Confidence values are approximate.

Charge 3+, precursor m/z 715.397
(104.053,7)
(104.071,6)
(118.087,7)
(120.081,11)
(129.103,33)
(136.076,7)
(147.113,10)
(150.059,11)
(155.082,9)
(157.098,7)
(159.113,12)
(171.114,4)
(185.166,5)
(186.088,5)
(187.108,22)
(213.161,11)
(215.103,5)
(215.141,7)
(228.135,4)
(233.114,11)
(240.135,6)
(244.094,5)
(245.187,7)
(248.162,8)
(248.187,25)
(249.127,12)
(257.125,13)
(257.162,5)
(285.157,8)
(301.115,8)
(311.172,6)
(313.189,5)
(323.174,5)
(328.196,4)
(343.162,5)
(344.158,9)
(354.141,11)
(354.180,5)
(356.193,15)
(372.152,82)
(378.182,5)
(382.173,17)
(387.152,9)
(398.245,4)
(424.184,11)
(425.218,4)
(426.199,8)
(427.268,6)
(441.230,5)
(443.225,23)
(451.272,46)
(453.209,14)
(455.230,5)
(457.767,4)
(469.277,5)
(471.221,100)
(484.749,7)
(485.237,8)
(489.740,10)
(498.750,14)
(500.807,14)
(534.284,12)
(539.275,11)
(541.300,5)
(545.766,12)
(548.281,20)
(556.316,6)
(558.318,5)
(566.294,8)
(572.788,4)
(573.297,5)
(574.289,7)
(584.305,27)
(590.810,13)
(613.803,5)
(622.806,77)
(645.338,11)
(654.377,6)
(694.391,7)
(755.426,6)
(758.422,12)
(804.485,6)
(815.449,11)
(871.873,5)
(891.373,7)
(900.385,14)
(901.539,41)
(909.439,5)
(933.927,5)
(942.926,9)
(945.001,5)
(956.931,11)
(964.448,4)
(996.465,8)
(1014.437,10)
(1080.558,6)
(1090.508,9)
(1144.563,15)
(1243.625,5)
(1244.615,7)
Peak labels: 451.272 [y8^2+] | 901.539 [y8] | 129.103 [y1-H2O] | 1144.563 [b11] | 500.807 [y9^2+] | 758.422 [b7] | 645.338 [b6] | 815.449 [b8] | 147.113 [y1] | 248.162 [y2] | 104.053 [imm M] | 240.135 [b2-NH3] | 427.268 [b4] | 311.172 [b3-NH3] | 804.485 [y7] | 613.803 [b12-NH3^2+] | 1243.625 [b12] | 323.174 [b6^2+] | 558.318 [y10^2+] | 257.162 [b2] | 328.196 [b3] | 572.788 [b11^2+] | 457.767 [b9^2+]
Likeliest peptide: KQAVM[+15.9949]AIGVDDVPSKEVLTK, probable, 90%
Molecular formula: C93H162N24O31S; Explained intensity: 22%; Observed mass: 2143.169 Da

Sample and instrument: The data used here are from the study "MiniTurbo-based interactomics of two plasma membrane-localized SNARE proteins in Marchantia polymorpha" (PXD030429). This one is from Marchantia polymorpha. Streptavidin or Myc-Trap pulldown, on-bead trypsin digestion, stage-tip desalting; nanoLC C18 (EASY-nLC) coupled to Q Exactive (Plus), DDA Top10/Top15 HCD. Protease for the digest: trypsin. Instrument used: Q Exactive. Fragmentation used: HCD.